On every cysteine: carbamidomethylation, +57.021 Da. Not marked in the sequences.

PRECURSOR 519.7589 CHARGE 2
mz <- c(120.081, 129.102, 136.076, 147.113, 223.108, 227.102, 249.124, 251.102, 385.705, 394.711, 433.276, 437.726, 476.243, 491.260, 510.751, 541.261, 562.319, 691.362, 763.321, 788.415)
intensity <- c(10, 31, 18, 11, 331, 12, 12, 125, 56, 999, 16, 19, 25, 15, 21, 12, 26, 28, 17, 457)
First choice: SYPEEGKTK, probability 99%
Molecular formula: C45H71N11O17
Theoretical neutral mass: 1037.5029 Da
Precursor error: +0.3 ppm
Matched intensity: 97%
Bond coverage: 6 of 8
Ion assignments: y1-H2O at 129.102 | imm(Y) at 136.076 | y1 at 147.113 | a2 at 223.108 | internal PE at 227.102 | b2 at 251.102 | y7-H2O++ at 385.705 | y7++ at 394.711 | y4 at 433.276 | y8++ at 476.243 | precursor-H2O++ at 510.751 | internal PEEGK at 541.261 | y5 at 562.319 | y6 at 691.362 | y7 at 788.415

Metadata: The experiment used HCD for fragmentation. Source: synthetic peptides.